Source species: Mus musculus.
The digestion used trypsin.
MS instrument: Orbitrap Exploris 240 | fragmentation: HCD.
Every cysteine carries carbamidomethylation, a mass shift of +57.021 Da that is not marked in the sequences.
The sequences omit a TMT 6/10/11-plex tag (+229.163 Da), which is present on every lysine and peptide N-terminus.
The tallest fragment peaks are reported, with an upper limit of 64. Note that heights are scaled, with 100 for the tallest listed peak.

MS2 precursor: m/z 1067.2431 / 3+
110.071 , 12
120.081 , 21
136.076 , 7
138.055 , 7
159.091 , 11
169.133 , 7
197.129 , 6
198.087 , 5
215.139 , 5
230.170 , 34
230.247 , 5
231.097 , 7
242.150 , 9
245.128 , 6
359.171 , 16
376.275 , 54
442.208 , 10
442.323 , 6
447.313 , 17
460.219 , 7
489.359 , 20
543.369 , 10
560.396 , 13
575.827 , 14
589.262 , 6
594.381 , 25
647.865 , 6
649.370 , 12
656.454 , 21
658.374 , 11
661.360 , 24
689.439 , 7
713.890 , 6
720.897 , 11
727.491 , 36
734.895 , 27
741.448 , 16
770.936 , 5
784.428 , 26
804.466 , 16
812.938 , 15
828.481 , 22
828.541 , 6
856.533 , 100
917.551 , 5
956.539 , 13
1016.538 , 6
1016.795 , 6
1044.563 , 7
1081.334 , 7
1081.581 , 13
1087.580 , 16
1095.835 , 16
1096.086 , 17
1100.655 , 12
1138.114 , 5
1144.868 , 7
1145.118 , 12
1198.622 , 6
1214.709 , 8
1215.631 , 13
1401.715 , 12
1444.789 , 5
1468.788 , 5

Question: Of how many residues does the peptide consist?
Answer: It has 23 residues.

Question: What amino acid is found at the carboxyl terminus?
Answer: Lysine, symbol K.

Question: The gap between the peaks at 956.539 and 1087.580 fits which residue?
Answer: Observed 131.041, residue mass 131.040, matched to methionine (M).

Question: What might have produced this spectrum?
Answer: IVTIAEPFNTELQLWQMQSFFAK, near certain

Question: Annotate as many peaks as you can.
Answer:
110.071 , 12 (?)
120.081 , 21 (immonium F)
136.076 , 7 (?)
138.055 , 7 (?)
159.091 , 11 (immonium W)
169.133 , 7 (?)
197.129 , 6 (internal TI-H2O)
198.087 , 5 (?)
215.139 , 5 (internal TI)
230.170 , 34 (intact tag)
230.247 , 5 (?)
231.097 , 7 (internal TE)
242.150 , 9 (internal LQ)
245.128 , 6 (internal PF)
359.171 , 16 (internal PFN)
376.275 , 54 (y1)
442.208 , 10 (?)
442.323 , 6 (b2)
447.313 , 17 (y2)
460.219 , 7 (internal PFNT)
489.359 , 20 (?)
543.369 , 10 (b3)
560.396 , 13 (?)
575.827 , 14 (?)
589.262 , 6 (internal PFNTE)
594.381 , 25 (y3)
647.865 , 6 (?)
649.370 , 12 (?)
656.454 , 21 (b4)
658.374 , 11 (?)
661.360 , 24 (?)
689.439 , 7 (?)
713.890 , 6 (?)
720.897 , 11 (?)
727.491 , 36 (b5)
734.895 , 27 (?)
741.448 , 16 (y4)
770.936 , 5 (?)
784.428 , 26 (?)
804.466 , 16 (?)
812.938 , 15 (?)
828.481 , 22 (y5)
828.541 , 6 (a6)
856.533 , 100 (b6)
917.551 , 5 (?)
956.539 , 13 (y6)
1016.538 , 6 (?)
1016.795 , 6 (?)
1044.563 , 7 (?)
1081.334 , 7 (?)
1081.581 , 13 (?)
1087.580 , 16 (y7)
1095.835 , 16 (?)
1096.086 , 17 (?)
1100.655 , 12 (b8)
1138.114 , 5 (?)
1144.868 , 7 (?)
1145.118 , 12 (?)
1198.622 , 6 (y8-NH3)
1214.709 , 8 (?)
1215.631 , 13 (y8)
1401.715 , 12 (y9)
1444.789 , 5 (b11)
1468.788 , 5 (?)